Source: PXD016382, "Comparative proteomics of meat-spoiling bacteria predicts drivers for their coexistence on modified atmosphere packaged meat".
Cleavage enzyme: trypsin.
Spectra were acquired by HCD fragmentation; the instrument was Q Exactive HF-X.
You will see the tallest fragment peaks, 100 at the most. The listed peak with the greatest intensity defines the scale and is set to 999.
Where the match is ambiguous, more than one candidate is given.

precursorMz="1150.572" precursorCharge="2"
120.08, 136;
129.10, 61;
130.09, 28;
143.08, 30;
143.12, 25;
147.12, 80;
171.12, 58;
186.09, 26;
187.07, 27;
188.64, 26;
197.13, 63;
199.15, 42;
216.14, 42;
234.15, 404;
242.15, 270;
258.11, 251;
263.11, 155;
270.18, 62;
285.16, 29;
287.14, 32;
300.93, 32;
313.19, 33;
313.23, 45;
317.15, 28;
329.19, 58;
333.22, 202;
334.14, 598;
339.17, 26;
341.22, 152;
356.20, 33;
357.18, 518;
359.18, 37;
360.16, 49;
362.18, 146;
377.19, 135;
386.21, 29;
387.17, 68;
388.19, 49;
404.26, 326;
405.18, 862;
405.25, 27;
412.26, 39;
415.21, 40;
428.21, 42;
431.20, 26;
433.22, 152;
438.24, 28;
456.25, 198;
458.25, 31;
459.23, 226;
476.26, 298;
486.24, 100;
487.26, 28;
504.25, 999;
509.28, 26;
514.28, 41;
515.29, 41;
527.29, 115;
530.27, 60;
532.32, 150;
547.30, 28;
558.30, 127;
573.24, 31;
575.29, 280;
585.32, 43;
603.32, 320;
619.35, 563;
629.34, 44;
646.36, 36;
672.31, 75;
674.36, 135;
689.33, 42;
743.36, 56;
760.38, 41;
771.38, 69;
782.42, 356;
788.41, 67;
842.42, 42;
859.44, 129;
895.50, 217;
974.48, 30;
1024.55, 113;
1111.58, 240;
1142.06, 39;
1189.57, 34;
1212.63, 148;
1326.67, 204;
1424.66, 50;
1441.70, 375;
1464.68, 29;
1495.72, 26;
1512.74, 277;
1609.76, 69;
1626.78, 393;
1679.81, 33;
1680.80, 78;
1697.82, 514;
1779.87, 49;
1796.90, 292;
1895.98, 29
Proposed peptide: FDAAVVANADNTSELYSQAVSK
Confidence: 0.99
Alternatives: none
Modifications: none | Elemental formula: C99H154N26O37 | Theoretical neutral mass: 2299.0968 Da | Matched intensity: 79% | Bond coverage: 20 of 21 | From protein: Small ribosomal subunit protein bS20 (rpsT, A0A1D2LFN6) | Taxon: Brochothrix thermosphacta | Measured neutral mass: 2299.129 Da | Residues the ladder does not order: F1-D2
Fragment annotation: 147.12 [y1] | 234.15 [y2] | 333.22 [y3] | 404.26 [y4] | 532.32 [y5] | 619.35 [y6] | 782.42 [y7] | 895.50 [y8] | 1024.55 [y9] | 1111.58 [y10] | 1212.63 [y11] | 1326.67 [y12] | 1441.70 [y13] | 1512.74 [y14] | 1626.78 [y15] | 1697.82 [y16] | 1796.90 [y17] | 263.11 [b2] | 334.14 [b3] | 405.18 [b4] | 504.25 [b5] | 603.32 [b6] | 674.36 [b7] | 788.41 [b8] | 859.44 [b9] | 974.48 [b10] | 1189.57 [b12] | 129.10 [y1-H2O] | 130.09 [y1-NH3] | 216.14 [y2-H2O] | 515.29 [y5-NH3] | 1424.66 [y13-NH3] | 1495.72 [y14-NH3] | 1609.76 [y15-NH3] | 1679.81 [y16-H2O] | 1680.80 [y16-NH3] | 1779.87 [y17-NH3] | 486.24 [b5-H2O] | 585.32 [b6-H2O] | 771.38 [b8-NH3] | 842.42 [b9-NH3] | 377.19 [a4] | 646.36 [a7] | 1142.06 [precursor-NH3 2+] | 143.08 [internal AA] | 143.12 [internal AV-CO] | 171.12 [internal AV] | 186.09 [internal AN] | 187.07 [internal DA] | 199.15 [internal VV] | 242.15 [internal AAV] | 258.11 [internal DAA] | 270.18 [internal AVV] | 285.16 [internal VAN] | 287.14 [internal SQA] | 341.22 [internal AAVV] | 356.20 [internal VANA] | 357.18 [internal DAAV] | 386.21 [internal SQAV] | 120.08 [imm(F)]